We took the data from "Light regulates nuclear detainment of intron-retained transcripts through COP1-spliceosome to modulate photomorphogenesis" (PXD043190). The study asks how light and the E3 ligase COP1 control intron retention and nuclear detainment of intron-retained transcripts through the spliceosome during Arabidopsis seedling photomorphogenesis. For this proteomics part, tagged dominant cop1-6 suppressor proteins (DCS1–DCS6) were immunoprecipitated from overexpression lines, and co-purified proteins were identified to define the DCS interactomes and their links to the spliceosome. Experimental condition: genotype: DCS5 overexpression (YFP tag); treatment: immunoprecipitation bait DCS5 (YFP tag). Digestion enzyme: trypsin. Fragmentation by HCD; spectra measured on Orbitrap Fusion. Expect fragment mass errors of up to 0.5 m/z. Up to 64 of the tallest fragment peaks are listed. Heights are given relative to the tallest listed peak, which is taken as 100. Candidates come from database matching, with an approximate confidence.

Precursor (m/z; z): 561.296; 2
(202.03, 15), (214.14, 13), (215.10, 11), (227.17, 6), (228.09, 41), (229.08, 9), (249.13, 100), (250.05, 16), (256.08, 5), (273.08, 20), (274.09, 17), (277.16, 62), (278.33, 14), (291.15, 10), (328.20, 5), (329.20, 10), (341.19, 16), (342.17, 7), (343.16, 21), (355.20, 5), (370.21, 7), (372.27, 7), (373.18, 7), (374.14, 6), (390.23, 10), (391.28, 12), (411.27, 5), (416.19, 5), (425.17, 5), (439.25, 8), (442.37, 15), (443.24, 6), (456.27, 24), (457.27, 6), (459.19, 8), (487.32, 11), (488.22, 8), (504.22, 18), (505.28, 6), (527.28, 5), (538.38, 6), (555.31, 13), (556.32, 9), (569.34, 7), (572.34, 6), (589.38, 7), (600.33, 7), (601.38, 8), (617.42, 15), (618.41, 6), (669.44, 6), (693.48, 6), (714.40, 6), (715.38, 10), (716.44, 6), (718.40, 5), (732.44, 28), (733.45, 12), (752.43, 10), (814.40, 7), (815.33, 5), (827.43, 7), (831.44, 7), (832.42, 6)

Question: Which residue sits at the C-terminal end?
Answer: Alanine, symbol A.

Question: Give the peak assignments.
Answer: {"291.15": "y3 +NSA", "277.16": "b2 +YL", "504.22": "b4 +LN", "617.42": "b5 +L", "831.44": "b7 +DV", "373.18": "y4-17", "601.38": "y6-17", "827.43": "y8-18", "487.32": "b4-17", "814.40": "b7-17", "249.13": "a2", "589.38": "a5", "390.23": "y4 or b3", "715.38": "b6-17 or y7-17", "732.44": "b6 or y7"}

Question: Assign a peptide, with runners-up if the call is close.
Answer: YLLNLDVNSA
Confidence: firm
Runners-up: none

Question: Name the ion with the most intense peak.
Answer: Ion a2 is the peak at m/z 249.13: the first 2 residues (YL), charge 1+, minus CO.

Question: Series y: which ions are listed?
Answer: y3.

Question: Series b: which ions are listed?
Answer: b2, b4, b5 and b7.

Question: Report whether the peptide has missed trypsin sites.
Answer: None were missed.